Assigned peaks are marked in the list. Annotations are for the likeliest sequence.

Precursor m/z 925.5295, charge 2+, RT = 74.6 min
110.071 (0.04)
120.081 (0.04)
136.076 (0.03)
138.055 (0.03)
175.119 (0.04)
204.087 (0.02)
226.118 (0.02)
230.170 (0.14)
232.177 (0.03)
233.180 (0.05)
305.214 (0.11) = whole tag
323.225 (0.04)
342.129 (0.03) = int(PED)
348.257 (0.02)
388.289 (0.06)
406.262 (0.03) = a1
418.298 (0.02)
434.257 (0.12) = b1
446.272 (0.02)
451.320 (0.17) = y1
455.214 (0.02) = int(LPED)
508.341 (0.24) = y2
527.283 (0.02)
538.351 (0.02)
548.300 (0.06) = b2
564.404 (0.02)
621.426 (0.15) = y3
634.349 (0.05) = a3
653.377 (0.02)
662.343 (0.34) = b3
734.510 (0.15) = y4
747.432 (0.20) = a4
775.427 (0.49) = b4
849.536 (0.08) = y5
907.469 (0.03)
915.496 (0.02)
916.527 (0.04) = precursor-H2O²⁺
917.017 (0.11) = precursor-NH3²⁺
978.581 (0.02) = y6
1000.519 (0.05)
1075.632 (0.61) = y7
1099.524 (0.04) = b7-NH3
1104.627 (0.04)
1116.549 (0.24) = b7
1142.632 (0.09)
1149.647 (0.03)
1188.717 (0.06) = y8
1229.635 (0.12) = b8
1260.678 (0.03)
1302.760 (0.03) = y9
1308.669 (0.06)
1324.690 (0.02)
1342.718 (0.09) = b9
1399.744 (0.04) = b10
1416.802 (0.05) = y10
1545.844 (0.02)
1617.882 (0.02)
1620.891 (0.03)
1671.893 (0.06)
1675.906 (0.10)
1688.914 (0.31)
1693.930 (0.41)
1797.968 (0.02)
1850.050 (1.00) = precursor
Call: [TMTpro]-ENNLPEDILGK[TMTpro] (prob. 0.99)
Cleavages seen: 10 of 10
Protein: Disks large-associated protein 1 (Dlgap1, P97836)
Position in protein: 835-845
Precursor neutral mass: 1849.044 Da
Residues the ladder does not order: none

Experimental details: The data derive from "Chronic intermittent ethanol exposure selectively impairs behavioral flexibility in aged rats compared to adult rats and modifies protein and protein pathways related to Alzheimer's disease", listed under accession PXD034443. Sample source (organism): Rattus norvegicus. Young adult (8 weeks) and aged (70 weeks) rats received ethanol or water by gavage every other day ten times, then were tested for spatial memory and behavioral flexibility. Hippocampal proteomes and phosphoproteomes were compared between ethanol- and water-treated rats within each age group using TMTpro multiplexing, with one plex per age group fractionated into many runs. Experimental condition: material: hippocampus; time: young adult (8 weeks old at start); tmt mix: ethanol gavage and water gavage rats; fraction: 21. Peptides were produced with trypsin as the protease. Data acquired on Q Exactive HF.